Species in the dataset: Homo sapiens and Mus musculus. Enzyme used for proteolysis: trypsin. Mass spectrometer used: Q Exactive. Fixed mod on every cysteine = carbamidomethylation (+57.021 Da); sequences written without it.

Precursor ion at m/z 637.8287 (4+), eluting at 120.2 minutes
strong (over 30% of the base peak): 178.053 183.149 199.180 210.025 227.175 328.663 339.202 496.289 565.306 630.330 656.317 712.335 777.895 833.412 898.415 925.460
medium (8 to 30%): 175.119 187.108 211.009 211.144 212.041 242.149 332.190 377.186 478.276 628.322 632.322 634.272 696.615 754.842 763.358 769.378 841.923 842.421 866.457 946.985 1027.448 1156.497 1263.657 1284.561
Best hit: ERPLCPLQPQNRDWKPLQCL (confidence 0.90)
Intensity explained: 44%; Cleavages seen: 6 of 19; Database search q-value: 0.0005; Neutral mass: 2547.286 Da; Termini: one end was not made by the enzyme; Stretches of unproven order: E1-L4, P9-K15, P16-L20
Peak assignments:
- y5, 630.33
- y12++, 777.90
- y13++ +Q, 841.92
- y15++ +PL, 946.99
- b4, 496.29
- b5 +C, 656.32
- b5++, 328.66
- b6++ +P, 377.19
- b7 +L, 866.46
- y12-NH3++, 769.38
- y13-NH3++, 833.41
- b4-H2O, 478.28
- a5, 628.32
- int(PLQ), 339.20
- y13++ 13C, 842.42